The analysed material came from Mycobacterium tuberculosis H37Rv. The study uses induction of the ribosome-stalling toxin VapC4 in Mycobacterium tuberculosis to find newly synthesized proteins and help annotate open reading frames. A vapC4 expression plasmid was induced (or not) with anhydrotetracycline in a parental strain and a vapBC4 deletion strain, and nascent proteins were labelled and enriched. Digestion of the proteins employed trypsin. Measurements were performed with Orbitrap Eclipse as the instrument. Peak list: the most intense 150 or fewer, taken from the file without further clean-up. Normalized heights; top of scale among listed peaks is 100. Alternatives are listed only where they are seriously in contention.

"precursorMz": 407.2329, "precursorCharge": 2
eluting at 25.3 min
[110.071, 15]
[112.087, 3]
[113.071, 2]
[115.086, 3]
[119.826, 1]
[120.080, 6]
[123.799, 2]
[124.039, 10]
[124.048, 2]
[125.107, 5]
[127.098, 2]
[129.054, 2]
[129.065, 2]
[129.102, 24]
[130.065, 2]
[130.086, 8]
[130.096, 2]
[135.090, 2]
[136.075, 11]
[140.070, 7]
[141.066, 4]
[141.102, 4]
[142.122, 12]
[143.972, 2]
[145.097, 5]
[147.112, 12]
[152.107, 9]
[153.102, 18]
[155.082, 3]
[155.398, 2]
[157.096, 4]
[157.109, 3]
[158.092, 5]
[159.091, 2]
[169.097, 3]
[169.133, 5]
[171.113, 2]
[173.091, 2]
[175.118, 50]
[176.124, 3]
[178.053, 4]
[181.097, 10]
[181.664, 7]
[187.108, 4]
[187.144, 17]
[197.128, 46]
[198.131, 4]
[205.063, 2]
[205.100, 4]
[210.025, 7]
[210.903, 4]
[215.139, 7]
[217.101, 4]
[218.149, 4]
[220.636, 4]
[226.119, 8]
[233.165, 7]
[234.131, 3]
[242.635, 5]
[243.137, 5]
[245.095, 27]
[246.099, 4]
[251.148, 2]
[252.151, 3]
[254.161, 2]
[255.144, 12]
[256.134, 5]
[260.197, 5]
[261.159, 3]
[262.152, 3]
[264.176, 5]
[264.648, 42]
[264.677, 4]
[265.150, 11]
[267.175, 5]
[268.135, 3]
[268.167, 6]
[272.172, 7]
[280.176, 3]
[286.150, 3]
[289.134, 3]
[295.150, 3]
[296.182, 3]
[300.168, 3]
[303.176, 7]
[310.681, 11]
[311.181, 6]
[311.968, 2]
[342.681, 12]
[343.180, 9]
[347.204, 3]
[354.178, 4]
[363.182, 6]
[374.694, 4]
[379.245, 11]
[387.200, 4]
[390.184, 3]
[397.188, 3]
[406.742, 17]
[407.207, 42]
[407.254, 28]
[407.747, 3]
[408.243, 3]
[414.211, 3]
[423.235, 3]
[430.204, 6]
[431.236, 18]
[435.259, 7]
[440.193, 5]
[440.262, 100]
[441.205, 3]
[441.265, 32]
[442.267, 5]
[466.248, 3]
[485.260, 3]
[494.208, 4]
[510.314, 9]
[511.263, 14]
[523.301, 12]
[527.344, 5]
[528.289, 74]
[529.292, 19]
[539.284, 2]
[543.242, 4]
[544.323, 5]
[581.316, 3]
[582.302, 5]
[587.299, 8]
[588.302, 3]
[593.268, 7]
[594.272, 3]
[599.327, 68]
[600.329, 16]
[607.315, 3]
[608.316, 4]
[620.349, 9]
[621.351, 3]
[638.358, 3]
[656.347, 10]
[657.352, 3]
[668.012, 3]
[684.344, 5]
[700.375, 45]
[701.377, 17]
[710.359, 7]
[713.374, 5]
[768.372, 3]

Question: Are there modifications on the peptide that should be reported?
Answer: No.

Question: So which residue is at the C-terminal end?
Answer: Arginine [R].

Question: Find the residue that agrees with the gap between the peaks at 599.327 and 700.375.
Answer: A difference of 101.048 is observed; it matches threonine (T), residue mass 101.048.

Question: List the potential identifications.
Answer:
  LTAPQQR (very strong, 99%)

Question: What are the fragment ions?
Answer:
112.09 R-NH3 immonium
141.10 AP-CO internal
145.10 TA-CO internal
155.08 TA-H2O internal
157.11 y1-H2O
158.09 y1-NH3
169.10 AP internal
173.09 TA internal
175.12 y1
176.12 y1 isotope
187.14 a2
197.13 b2-H2O
198.13 b2-H2O isotope
215.14 b2
226.12 PQ internal
256.13 y4-NH3++
264.65 y4++
265.15 y4++ isotope
268.17 b3-H2O
286.15 y2-NH3
300.17 y5++
303.18 y2
354.18 PQQ internal
414.21 y3-NH3
431.24 y3
511.26 y4-NH3
528.29 y4
529.29 y4 isotope
582.30 y5-NH3
599.33 y5
600.33 y5 isotope
700.38 y6
701.38 y6 isotope

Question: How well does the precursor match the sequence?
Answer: Error in ppm: +1.0 (calculated m/z 407.2325).

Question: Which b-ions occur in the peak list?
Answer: b2.

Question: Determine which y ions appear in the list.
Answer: y1, y2, y3, y4, y5 and y6.